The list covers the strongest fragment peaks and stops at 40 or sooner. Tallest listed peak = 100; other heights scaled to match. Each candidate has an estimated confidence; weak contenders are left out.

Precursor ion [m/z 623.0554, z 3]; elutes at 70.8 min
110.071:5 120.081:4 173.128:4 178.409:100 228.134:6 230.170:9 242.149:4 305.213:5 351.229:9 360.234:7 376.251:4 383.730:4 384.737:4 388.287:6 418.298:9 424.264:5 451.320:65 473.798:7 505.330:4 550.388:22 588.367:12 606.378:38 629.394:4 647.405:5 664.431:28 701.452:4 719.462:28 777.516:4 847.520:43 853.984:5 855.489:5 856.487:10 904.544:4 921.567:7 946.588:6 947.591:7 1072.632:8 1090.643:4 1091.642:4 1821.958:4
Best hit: (tmtpro)-LSTLQVGSLNVK(tmtpro)
Confidence: 99%
PTMs: a TMTpro tag on the N-terminus and a TMTpro tag on K12
Chemical formula: C71[13C]14H149N17[15N]4O24
Theoretical neutral mass: 1866.1435 Da
Share of listed intensity explained: 63%
Bond coverage: 10 of 11
From protein: Hydroxyacylglutathione hydrolase, mitochondrial (HAGH, Q16775)
Residues: 140-151
Order not fixed by the main ion series: G7-S8
Explained peaks: 228.134 -> int(QV); 242.149 -> int(LQ); 305.213 -> whole tag; 418.298 -> b1; 424.264 -> y5-NH3^2+; 451.320 -> y1; 505.330 -> b2; 550.388 -> y2; 588.367 -> b3-H2O; 606.378 -> b3; 647.405 -> y3-NH3; 664.431 -> y3; 701.452 -> b4-H2O; 719.462 -> b4; 777.516 -> y4; 847.520 -> b5; 904.544 -> y6-NH3; 921.567 -> y6; 946.588 -> b6; 947.591 -> b6 13C; 1072.632 -> b8-H2O; 1090.643 -> b8; 1091.642 -> b8 13C

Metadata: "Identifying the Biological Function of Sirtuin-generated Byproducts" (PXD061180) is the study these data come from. The sample analysed here came from Homo sapiens. Sample details: strain: HCT116; material: cell lysate; extract: soluble fraction after 48-58 °C heat gradient; multiplexed treatments: water control, O-acetyl-ADP-ribose, ADP-ribose, nicotinamide, NAD, AMP (1 mM each). Proteolysis was carried out with trypsin. Fragmentation by HCD; spectra measured on Orbitrap Fusion Lumos.